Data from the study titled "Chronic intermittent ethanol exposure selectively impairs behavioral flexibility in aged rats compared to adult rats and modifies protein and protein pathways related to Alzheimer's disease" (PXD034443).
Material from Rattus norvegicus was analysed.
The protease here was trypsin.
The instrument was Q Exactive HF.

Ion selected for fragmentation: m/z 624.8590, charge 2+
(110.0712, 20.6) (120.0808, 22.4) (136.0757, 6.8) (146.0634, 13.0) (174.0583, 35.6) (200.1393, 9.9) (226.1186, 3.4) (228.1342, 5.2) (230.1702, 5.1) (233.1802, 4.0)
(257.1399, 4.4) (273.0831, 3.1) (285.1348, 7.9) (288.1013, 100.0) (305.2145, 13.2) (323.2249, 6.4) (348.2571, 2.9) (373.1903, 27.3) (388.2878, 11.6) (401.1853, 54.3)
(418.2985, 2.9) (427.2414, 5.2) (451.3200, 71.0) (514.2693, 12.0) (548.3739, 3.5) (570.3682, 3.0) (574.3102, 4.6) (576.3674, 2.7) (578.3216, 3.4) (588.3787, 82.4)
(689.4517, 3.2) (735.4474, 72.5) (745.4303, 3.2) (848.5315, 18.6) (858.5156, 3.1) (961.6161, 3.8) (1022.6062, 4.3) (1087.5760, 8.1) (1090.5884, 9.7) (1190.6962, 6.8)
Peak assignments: 451.3200 = y1 +K[TMTpro] | 588.3787 = y2 +H | 735.4474 = y3 +F | 848.5315 = y4 +I | 961.6161 = y5 +L | 174.0583 = b1 +[Acetyl]-M | 288.1013 = b2 +N | 401.1853 = b3 +L | 514.2693 = b4 +I | 570.3682 = y2-H2O | 146.0634 = a1 | 373.1903 = a3 | 200.1393 = int NL-CO | 228.1342 = int NL | 257.1399 = int FH-CO | 285.1348 = int FH | 110.0712 = imm H | 120.0808 = imm F | 305.2145 = whole tag
First choice: [Acetyl]-MNLIFHK[TMTpro] (0.99)
Modified residues: acetylation on the N-terminus and a TMTpro tag on K7
Elemental formula: C52[13C]7H94N12[15N]2O13S
Calculated mass: 1247.7021 Da
Bond coverage: 6 of 6
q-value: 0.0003
Neutral mass: 1247.703 Da
Order not fixed by the main ion series: none